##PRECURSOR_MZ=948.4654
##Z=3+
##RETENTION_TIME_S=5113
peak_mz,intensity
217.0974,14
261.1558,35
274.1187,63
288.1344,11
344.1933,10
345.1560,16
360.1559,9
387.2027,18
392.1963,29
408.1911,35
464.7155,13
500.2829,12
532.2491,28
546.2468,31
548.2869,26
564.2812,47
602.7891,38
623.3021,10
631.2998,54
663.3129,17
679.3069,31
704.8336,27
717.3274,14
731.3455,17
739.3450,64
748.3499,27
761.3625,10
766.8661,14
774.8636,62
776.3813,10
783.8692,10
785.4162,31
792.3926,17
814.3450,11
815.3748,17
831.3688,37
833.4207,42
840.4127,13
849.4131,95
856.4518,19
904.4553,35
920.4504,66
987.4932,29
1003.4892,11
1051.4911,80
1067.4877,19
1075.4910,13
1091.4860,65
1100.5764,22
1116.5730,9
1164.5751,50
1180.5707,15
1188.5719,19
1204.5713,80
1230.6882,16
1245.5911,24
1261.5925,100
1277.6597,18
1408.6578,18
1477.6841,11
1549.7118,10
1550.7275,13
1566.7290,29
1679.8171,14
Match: PFDPLM(+15.99)NPYLGFSALLMAGLDGVM(+15.99)NK - 0.70
Peak labels: 261.1558 y2+; 344.1933 y3-CH4SO+; 360.1559 b3+; 408.1911 y3+; 500.2829 y5-CH4SO+; 564.2812 y5+; 679.3069 y6+; 717.3274 b6+; 785.4162 y8-CH4SO+; 792.3926 y7+; 814.3450 b7-NH3+; 831.3688 b7+; 849.4131 y8+; 856.4518 y9-CH4SO+; 920.4504 y9+; 987.4932 y10-CH4SO+; 1051.4911 y10+; 1091.4860 b9+; 1100.5764 y11-CH4SO+; 1164.5751 y11+; 1204.5713 b10+; 1261.5925 b11+; 1277.6597 y12+; 1408.6578 b12+; 1477.6841 b13-H2O+; 1549.7118 b14-NH3+; 1550.7275 b14-NH3+ M+1; 1566.7290 b14+; 1679.8171 b15+

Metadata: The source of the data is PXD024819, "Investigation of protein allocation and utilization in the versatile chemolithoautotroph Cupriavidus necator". The sample was sourced from Cupriavidus necator H16. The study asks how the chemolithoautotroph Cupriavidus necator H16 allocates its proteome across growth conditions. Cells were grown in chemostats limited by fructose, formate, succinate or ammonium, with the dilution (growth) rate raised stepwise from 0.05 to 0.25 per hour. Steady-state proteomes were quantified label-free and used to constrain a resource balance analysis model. The peptides result from digestion with trypsin. MS/MS on Q Exactive HF, fragmentation by HCD.